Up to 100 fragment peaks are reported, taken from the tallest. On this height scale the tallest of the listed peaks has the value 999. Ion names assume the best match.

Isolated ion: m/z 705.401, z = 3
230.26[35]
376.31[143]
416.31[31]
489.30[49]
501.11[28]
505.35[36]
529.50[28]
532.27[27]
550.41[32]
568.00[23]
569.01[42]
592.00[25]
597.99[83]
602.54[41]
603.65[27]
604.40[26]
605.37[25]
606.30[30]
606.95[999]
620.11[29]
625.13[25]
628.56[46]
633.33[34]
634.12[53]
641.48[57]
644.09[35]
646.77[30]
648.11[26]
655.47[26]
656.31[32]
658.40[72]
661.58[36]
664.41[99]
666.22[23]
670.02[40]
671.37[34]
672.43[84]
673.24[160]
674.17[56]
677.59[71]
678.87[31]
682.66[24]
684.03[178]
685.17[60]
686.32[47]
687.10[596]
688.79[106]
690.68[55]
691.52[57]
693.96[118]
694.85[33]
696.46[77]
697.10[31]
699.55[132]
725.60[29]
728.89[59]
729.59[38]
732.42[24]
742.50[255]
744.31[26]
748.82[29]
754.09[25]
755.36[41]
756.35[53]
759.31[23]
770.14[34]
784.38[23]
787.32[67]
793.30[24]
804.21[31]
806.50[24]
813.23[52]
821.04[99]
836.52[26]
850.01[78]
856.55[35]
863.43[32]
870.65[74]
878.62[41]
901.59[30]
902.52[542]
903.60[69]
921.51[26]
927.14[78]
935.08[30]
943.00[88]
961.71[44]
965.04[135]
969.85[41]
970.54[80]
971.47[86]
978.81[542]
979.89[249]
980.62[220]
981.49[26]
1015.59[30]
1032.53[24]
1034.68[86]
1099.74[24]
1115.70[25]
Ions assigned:
* 742.50 = y7+
* 1099.74 = y8+
* 606.95 = y9++
* 664.41 = y10++
* 416.31 = b2+
* 658.40 = b4+
* 787.32 = b5+
* 902.52 = b6+
* 1015.59 = b7+
* 687.10 = b8++
* 821.04 = b11++
* 597.99 = y9-H2O++
* 699.55 = p-H2O+++
* 903.60 = b6+ isotope
Proposed peptide: (+229.16)-GEIEEDLK(+229.16)PNGVLSR (prob. 0.99)
Chemical formula: C86[13C]8H158N22[15N]2O30 | Matched intensity: 38% | Source protein: Probable JmjC domain-containing histone demethylation protein 2C (JMJD1C, Q15652) | Location: 1662-1676 | Neutral mass: 2113.181 Da

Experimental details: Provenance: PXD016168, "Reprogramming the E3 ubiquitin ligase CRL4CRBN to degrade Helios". Sample species: Homo sapiens. The sample: run type: fraction series; strain: Jurkat; material: cells; health: T-cell acute lymphoblastic leukemia cell line; time: 4 hours; tmt channels: vehicle (DMSO) x3, ALV1 1 µM, ALV2 1 µM; fraction: 17. Digestion enzyme: trypsin. Recorded with CID fragmentation (instrument: Orbitrap Fusion Lumos). Expect fragment mass errors of up to 0.5 m/z.